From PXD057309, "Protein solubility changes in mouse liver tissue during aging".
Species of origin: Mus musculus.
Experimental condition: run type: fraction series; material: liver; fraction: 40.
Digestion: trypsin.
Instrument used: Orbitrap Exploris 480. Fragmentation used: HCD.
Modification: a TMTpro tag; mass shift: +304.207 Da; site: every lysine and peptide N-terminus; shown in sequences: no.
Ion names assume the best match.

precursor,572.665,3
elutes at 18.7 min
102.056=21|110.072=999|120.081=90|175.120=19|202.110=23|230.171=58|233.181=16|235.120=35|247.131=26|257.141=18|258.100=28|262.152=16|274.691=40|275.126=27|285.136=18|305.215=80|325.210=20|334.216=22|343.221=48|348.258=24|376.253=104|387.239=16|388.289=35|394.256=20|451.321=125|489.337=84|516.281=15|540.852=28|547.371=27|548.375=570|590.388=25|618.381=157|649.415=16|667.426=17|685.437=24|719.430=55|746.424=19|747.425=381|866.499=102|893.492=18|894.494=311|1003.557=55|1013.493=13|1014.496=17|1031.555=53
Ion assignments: imm(E) = 102.056, imm(H) = 110.072, imm(F) = 120.081, int(HP) = 235.120, int(HH-CO) = 247.131, int(FH-CO) = 257.141, y(2) 2+ = 274.691, int(HH) = 275.126, int(FH) = 285.136, cleaved tag = 305.215, y(3) 2+ = 343.221, a(1) = 348.258, b(1) = 376.253, y(1) = 451.321, b(2) = 489.337, b(6) 2+ = 516.281, y(2) = 548.375, a(3) = 590.388, b(3) = 618.381, y(3)-H2O = 667.426, y(3) = 685.437, a(4) = 719.430, b(4) = 747.425, a(5) = 866.499, b(5) = 894.494, a(6) = 1003.557, b(6) = 1031.555
Proposed peptides:
1. ALEEFHHPK, probability 99%
Modifications: only the fixed ones; Bond coverage: 8 of 8; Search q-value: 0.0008; Protein match: Hydroxylysine kinase (Hykk, Q5U5V2); Location: 160-168; Species: Mus musculus; Observed mass: 1714.973 Da